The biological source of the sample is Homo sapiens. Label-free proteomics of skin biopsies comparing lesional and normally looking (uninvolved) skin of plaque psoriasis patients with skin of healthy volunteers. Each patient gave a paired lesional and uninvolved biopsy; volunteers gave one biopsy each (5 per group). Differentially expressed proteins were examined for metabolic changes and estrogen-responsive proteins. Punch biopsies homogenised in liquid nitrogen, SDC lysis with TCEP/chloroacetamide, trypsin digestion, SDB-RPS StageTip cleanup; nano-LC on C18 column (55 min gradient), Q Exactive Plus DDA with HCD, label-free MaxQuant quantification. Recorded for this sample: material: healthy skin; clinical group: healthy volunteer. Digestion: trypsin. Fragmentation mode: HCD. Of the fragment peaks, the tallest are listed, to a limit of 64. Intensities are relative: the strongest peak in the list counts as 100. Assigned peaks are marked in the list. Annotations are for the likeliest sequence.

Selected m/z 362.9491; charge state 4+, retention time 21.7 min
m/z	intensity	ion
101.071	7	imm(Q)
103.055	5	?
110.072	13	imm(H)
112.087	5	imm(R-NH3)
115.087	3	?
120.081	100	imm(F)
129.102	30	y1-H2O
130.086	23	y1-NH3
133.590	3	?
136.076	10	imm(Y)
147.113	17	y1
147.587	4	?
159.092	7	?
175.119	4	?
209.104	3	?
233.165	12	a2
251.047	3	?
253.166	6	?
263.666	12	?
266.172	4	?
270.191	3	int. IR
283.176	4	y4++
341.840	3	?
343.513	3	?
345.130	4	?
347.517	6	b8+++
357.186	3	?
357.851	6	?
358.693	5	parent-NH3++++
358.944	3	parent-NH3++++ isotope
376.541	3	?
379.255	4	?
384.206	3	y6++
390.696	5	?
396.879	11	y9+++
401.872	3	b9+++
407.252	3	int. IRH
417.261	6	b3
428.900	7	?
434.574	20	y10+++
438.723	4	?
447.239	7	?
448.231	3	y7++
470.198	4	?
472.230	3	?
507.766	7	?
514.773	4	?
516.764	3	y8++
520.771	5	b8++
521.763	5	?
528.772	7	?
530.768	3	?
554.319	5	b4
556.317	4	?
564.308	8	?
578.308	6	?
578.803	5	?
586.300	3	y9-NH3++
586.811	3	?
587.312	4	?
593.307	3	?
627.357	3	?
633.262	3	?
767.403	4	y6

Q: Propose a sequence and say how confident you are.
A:
#1 FIRHQSDRYVK, probability 0.99

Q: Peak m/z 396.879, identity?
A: Assignment for m/z 396.879: y9+++, i.e. the last 9 residues (RHQSDRYVK), charge 3+.

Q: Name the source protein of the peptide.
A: Large ribosomal subunit protein eL32 (RPL32, P62910), residues 20 to 30.